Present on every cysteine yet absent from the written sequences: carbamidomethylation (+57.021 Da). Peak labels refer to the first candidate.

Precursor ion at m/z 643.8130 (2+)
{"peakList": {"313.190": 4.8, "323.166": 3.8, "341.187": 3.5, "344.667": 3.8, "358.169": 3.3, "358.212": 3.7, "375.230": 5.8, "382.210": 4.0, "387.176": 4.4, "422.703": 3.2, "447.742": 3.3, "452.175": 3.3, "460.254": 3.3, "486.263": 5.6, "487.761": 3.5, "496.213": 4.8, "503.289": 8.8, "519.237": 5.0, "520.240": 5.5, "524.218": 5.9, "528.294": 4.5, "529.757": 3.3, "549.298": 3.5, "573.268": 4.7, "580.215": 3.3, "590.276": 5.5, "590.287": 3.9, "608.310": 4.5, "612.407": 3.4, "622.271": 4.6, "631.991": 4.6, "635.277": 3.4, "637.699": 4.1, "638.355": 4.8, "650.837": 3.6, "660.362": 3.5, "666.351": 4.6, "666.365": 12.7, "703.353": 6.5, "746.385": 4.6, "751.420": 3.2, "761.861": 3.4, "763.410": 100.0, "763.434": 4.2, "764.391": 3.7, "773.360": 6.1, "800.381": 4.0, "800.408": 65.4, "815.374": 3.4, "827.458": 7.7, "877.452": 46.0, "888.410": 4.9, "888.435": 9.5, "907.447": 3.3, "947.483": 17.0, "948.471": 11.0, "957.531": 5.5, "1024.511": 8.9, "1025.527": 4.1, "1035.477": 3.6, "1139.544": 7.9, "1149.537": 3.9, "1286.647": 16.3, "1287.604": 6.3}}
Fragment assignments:
* 375.230 = y3
* 503.289 = y4
* 666.351 = y5
* 763.410 = y6
* 382.210 = y6²⁺
* 877.452 = y7
* 1024.511 = y8
* 1139.544 = y9
* 524.218 = b4
* 358.212 = y3-NH3
* 486.263 = y4-NH3
* 746.385 = y6-NH3
Best hit: FN[Deamidated]FNPYQTVR (0.99)
Modified residues: deamidation on N2; Calculated mass: 1285.6091 Da; Intensity explained: 39%; Bonds covered: 7 of 9; Precursor neutral mass: 1285.611 Da; Residues the ladder does not order: T8-R10

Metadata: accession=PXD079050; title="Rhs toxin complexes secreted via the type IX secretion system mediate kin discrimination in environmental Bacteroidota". Origin (species): Chryseobacterium nematophagum. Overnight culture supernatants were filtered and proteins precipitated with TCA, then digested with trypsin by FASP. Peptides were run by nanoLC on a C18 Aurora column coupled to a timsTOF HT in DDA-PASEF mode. Recorded for this sample: material: culture supernatant (secreted proteins); genotype: wild type; time: overnight culture; extract: TCA precipitation. Digested with trypsin. For these measurements the instrument was timsTOF HT.